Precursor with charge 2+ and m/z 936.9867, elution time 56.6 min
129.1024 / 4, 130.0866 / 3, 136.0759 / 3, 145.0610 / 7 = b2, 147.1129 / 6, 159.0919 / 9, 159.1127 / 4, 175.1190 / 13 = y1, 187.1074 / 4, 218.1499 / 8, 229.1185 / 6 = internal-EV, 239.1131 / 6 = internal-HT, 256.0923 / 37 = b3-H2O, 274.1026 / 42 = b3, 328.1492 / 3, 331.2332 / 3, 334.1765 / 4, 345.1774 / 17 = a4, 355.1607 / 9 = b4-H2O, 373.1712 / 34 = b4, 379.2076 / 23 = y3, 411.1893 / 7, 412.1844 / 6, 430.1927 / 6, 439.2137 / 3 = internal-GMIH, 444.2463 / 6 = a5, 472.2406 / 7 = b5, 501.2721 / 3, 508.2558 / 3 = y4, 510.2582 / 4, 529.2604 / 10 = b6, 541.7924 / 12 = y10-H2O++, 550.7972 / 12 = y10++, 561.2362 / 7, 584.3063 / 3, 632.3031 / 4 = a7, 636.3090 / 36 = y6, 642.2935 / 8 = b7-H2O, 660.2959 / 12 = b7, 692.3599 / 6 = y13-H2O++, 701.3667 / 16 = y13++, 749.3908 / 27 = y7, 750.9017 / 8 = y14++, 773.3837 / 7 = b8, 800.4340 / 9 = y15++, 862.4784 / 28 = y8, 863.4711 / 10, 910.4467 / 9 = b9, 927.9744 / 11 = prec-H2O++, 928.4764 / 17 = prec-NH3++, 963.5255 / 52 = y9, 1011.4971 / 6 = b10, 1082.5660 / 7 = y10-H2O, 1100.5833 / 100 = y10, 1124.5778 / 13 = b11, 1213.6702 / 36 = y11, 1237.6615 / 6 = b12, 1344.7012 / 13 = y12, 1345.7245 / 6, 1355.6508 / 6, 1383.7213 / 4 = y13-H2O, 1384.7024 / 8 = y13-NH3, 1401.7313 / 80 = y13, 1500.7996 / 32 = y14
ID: GSEVVGMIHTLLGAEGFR
Confidence in the match: 99%
Competing matches: none in contention
Modifications: none
Explained intensity: 88%
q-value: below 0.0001
Residues whose order the peaks leave open: G1-S2, G13-A14, G16-F17

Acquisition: The digesting enzyme was trypsin. Analysis was carried out on Q Exactive.